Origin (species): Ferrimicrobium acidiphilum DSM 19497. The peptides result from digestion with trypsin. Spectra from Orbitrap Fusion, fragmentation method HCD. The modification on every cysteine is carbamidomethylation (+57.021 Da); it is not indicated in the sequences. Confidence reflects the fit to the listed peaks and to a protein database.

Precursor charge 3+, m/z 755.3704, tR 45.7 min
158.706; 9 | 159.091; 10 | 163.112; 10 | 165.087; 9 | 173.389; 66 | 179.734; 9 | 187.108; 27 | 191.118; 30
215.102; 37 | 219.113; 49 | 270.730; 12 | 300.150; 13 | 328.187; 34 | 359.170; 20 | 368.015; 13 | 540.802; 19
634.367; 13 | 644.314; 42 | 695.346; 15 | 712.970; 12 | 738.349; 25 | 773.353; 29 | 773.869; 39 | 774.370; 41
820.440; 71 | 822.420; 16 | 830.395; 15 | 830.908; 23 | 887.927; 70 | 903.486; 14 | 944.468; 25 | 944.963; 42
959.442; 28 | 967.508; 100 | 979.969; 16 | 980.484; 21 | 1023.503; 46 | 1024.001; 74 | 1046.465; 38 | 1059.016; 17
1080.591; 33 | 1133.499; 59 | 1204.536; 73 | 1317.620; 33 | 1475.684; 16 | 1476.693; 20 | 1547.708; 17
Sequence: FASAIDLASAIASSWEGSSHTR
Est. probability: 99%
Alternative assignments: -
Formula: C98H150N28O34
Monoisotopic mass: 2263.0869 Da
Precursor error: +1.1 ppm
Backbone bonds with an ion: 15 of 21
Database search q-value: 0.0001
Source protein: 7-carboxy-7-deazaguanine synthase (queE, A0A0D8FW57)
Protein positions: 64-85
Protein's organism: Ferrimicrobium acidiphilum
Neutral mass: 2263.089 Da
Order taken from the database: S9-A10, G17-R22
Assignments:
159.091: Imm-W
191.118: a2
219.113: b2
359.170: b4-H2O
644.314: y6
738.349: y14++
773.353: y7
773.869: y15++
774.370: y15++ isotope
830.395: y16++
887.927: y17++
944.468: y18++
944.963: y18++ isotope
959.442: y8
979.969: y19++
1023.503: y20++
1024.001: y20++ isotope
1046.465: y9
1059.016: y21++
1133.499: y10
1204.536: y11
1317.620: y12
1475.684: y14
1476.693: y14 isotope